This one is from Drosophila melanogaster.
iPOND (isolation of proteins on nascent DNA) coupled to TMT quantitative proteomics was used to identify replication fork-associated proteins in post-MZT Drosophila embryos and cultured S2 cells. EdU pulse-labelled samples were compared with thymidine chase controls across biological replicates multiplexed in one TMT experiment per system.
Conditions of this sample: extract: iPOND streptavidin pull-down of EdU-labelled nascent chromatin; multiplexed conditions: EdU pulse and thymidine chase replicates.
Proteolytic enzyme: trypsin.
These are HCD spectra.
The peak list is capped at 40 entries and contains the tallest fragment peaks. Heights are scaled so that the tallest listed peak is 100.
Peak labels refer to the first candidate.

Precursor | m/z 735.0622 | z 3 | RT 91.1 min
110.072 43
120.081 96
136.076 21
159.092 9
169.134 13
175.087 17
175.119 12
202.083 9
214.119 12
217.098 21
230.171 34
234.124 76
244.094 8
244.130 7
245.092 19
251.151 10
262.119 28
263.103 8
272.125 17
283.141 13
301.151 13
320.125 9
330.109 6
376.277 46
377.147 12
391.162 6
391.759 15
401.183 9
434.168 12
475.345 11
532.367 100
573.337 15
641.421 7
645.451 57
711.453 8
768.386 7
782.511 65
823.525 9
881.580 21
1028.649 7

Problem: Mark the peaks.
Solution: 376.277 y1 +K(tmt); 475.345 y2 +V; 532.367 y3 +G; 645.451 y4 +L; 782.511 y5 +H; 391.759 y5²⁺; 881.580 y6 +V; 1028.649 y7 +F; 262.119 b2 +NF; 377.147 b3 +D; 434.168 b4 +G; 245.092 b2-NH3; 234.124 a2; 202.083 int NS; 214.119 int VN; 244.094 int EN; 251.151 int HL; 263.103 int FD; 272.125 int DGV; 283.141 int VNS-H2O; 301.151 int VNS; 320.125 int FDG; 391.162 int ENF; 110.072 Imm-H; 120.081 Imm-F; 230.171 intact tag

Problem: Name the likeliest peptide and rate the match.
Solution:
* NFDGVVNSVENFVHLGVK(tmt) - secure